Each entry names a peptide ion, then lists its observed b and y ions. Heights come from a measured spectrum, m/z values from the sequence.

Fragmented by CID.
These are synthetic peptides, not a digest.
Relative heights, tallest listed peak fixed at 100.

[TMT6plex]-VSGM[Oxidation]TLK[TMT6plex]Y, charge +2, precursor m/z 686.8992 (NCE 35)
```
(329.239 50) = b1
(416.271 22) = b2
(450.757 1) = y5 2+
(473.292 8) = b3
(479.267 2) = y6 2+
(522.784 3) = y7 2+
(539.339 37) = y2
(596.362 100) = b7 2+
(620.328 18) = b4
(652.423 25) = y3
(721.375 6) = b5
(753.471 20) = y4
(834.459 14) = b6
(900.506 5) = y5
(957.528 14) = y6
(1044.560 57) = y7
```

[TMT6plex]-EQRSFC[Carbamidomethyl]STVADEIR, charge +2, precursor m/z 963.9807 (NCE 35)
```
(288.203 17) = y2
(359.213 6) = b1
(417.246 40) = y3
(487.271 2) = b2
(532.273 3) = y4
(603.310 5) = y5
(613.295 5) = b8 2+
(643.372 6) = b3
(662.829 6) = b9 2+
(698.348 5) = b10 2+
(702.378 6) = y6
(720.849 2) = y12 2+
(730.405 3) = b4
(755.862 44) = b11 2+
(784.878 100) = y13 2+
(803.426 5) = y7
(820.383 17) = b12 2+
(876.925 16) = b13 2+
(877.473 15) = b5
(890.458 9) = y8
(1037.504 3) = b6
(1050.488 5) = y9
(1124.536 1) = b7
(1197.557 8) = y10
(1225.583 2) = b8
(1284.589 16) = y11
(1324.652 3) = b9
(1395.689 6) = b10
(1510.716 73) = b11
(1568.749 1) = y13
(1639.758 24) = b12
(1752.842 11) = b13
```

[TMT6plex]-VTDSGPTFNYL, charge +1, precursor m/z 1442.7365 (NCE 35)
```
(430.286 6) = b2
(545.313 100) = b3
(632.345 26) = b4
(689.367 34) = b5
(754.377 13) = y6
(786.419 11) = b6
(811.398 3) = y7
(887.467 23) = b7
(898.430 4) = y8
(1013.457 1) = y9
(1034.536 29) = b8
(1114.505 4) = y10
(1148.578 47) = b9
(1311.642 40) = b10
```

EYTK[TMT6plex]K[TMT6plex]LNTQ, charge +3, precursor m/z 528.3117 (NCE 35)
```
(248.124 31) = y2
(293.113 5) = b2
(362.167 13) = y3
(376.213 10) = b4 2+
(394.161 5) = b3
(416.758 9) = y5 2+
(475.251 67) = y4
(554.842 57) = b5 2+
(595.387 9) = y6 2+
(611.384 98) = b6 2+
(645.911 33) = y7 2+
(668.405 100) = b7 2+
(718.929 76) = b8 2+
(727.443 7) = y8 2+
(751.419 2) = b4
(832.509 5) = y5
```

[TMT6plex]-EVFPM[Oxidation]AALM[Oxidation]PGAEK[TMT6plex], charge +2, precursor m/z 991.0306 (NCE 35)
```
(359.213 20) = b1
(376.276 13) = y1
(458.281 27) = b2
(605.350 60) = b3
(688.859 7) = y11 2+
(730.430 100) = y5
(877.465 13) = y6
(920.475 13) = b6
(1104.596 13) = b8
(1132.623 7) = y9
(1251.631 20) = b9
(1376.712 20) = y11
```

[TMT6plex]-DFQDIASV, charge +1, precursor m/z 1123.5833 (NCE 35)
```
(345.197 3) = b1
(492.266 4) = b2
(620.324 10) = b3
(735.351 100) = b4
(848.435 55) = b5
(919.472 61) = b6
(1006.504 29) = b7
```

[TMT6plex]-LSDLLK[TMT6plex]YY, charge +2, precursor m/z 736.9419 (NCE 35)
```
(343.254 13) = b1
(345.145 56) = y2
(430.286 25) = b2
(545.313 96) = b3
(564.873 82) = b6 2+
(565.818 3) = y7 2+
(646.405 64) = b7 2+
(658.397 19) = b4
(702.402 24) = y3
(771.481 18) = b5
(815.486 19) = y4
(928.570 100) = y5
(1043.597 11) = y6
(1128.739 1) = b6
(1130.630 40) = y7
```

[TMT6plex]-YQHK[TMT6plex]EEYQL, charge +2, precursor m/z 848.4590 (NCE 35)
```
(393.234 7) = b1
(508.308 11) = b4 2+
(521.292 8) = b2
(572.829 25) = b5 2+
(588.317 1) = y7 2+
(637.351 40) = b6 2+
(652.346 1) = y8 2+
(658.351 7) = b3
(718.882 48) = b7 2+
(782.912 100) = b8 2+
(1015.609 2) = b4
(1038.567 10) = y6
(1144.651 2) = b5
(1175.626 10) = y7
(1273.694 2) = b6
(1303.684 4) = y8
(1436.757 2) = b7
```

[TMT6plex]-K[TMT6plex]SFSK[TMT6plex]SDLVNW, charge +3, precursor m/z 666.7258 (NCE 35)
```
(319.140 9) = y2
(337.734 3) = b2 2+
(411.268 3) = b3 2+
(531.293 3) = y4
(587.428 3) = b1
(589.324 12) = y8 2+
(633.413 6) = b5 2+
(646.320 12) = y5
(734.442 50) = b7 2+
(790.984 32) = b8 2+
(840.519 100) = b9 2+
(897.540 32) = b10 2+
```

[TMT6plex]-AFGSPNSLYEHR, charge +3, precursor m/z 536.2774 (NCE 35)
```
(156.593 2) = y2 2+
(175.119 8) = y1
(301.207 6) = b1
(302.646 8) = y4 2+
(312.178 23) = y2
(359.188 8) = y5 2+
(402.704 12) = y6 2+
(441.220 25) = y3
(448.276 6) = b2
(505.297 15) = b3
(508.251 57) = y8 2+
(551.767 1) = y9 2+
(580.278 5) = y10 2+
(592.329 78) = b4
(604.284 100) = y4
(653.812 2) = y11 2+
(689.382 6) = b5
(716.857 12) = b11 2+
(717.368 35) = y5
(803.425 13) = b6
(804.400 23) = y6
(890.457 13) = b7
(918.443 8) = y7
(1003.541 6) = b8
(1015.496 1) = y8
```

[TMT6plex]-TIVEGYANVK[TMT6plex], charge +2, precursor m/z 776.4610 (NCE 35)
```
(331.218 40) = b1
(376.276 48) = y1
(444.302 55) = b2
(475.344 19) = y2
(543.370 48) = b3
(589.387 37) = y3
(660.424 44) = y4
(672.413 67) = b4
(729.434 24) = b5
(823.488 21) = y5
(880.509 100) = y6
(892.498 35) = b6
(963.535 19) = b7
(1009.552 78) = y7
(1077.578 25) = b8
(1108.620 66) = y8
(1176.646 24) = b9
(1221.704 27) = y9
```

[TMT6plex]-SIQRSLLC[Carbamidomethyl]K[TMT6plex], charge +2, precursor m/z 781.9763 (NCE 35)
```
(317.202 26) = b1
(376.276 90) = y1
(401.243 5) = b5 2+
(430.286 20) = b2
(457.785 5) = b6 2+
(503.307 25) = y6 2+
(514.327 9) = b7 2+
(536.306 98) = y2
(558.345 50) = b3
(567.337 20) = y7 2+
(594.342 19) = b8 2+
(623.879 32) = y8 2+
(649.390 55) = y3
(714.446 49) = b4
(762.474 45) = y4
(801.478 20) = b5
(849.507 100) = y5
(914.562 14) = b6
(1005.608 19) = y6
(1027.646 44) = b7
(1133.666 19) = y7
(1187.677 29) = b8
(1246.750 15) = y8
```

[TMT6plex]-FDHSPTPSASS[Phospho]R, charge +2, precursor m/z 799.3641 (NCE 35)
```
(342.117 1) = y2
(377.239 10) = b1
(429.149 2) = y3
(457.732 4) = b6 2+
(485.206 1) = y9 2+
(492.266 100) = b2
(500.186 3) = y4
(506.258 4) = b7 2+
(549.775 2) = b8 2+
(553.735 8) = y10 2+
(585.293 6) = b9 2+
(587.219 11) = y5
(611.248 13) = y11 2+
(629.324 18) = b3
(684.271 24) = y6
(712.308 13) = b11 2+
(716.357 37) = b4
(785.319 15) = y7
(813.409 4) = b5
(882.372 15) = y8
(914.457 19) = b6
(969.404 8) = y9
(1011.510 6) = b7
(1098.542 2) = b8
(1106.463 41) = y10
(1169.579 3) = b9
(1221.490 4) = y11
(1423.609 6) = b11
```

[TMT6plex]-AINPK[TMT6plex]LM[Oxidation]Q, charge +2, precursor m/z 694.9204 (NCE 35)
```
(301.207 25) = b1
(414.291 25) = b2
(491.826 25) = b5 2+
(528.334 75) = b3
(548.368 50) = b6 2+
(621.886 100) = b7 2+
(861.507 50) = y5
(975.549 25) = y6
```